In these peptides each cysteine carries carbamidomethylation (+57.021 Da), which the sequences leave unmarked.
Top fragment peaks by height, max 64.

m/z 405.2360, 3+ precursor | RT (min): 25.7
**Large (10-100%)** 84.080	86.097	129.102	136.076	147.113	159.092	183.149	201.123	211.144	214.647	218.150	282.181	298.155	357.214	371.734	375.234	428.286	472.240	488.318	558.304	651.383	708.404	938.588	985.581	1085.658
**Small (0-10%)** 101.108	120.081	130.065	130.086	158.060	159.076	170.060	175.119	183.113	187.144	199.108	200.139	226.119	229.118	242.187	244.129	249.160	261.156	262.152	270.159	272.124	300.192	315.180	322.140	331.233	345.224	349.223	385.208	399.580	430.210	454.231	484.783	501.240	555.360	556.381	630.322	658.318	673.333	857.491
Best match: DIKDWKPIAK, confident, 99%
Calculated mass: 1212.6867 Da | Explained intensity: 63% | Cleavages seen: 8 of 9 | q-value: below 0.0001 | Order taken from the database: D1-I2
Ions assigned: {"84.08": "imm(K-NH3)", "86.10": "imm(L/I)", "101.11": "imm(K)", "129.10": "y(1)-H2O", "130.09": "y(1)-NH3", "147.11": "y(1)", "159.09": "imm(W)", "200.14": "y(2)-H2O", "201.12": "a(2)", "214.65": "y(4) 2+", "218.15": "y(2)", "229.12": "b(2)", "282.18": "int. PIA", "331.23": "y(3)", "357.21": "b(3)", "371.73": "y(6) 2+", "428.29": "y(4)", "430.21": "int. KDW", "454.23": "b(4)-H2O", "472.24": "b(4)", "484.78": "y(8)-NH3 2+", "556.38": "y(5)", "558.30": "int. KDWK", "630.32": "a(5)", "658.32": "b(5)", "857.49": "y(7)", "985.58": "y(8)"}

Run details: Derived from Sordaria macrospora. The sample: strain: R19027 (wild type); genotype: wild type; genome: PRJNA391581; material: mycelium; time: 7 days; medium: BMM liquid medium; method: trypsin digestion, pH 8. Proteolysis was carried out with trypsin.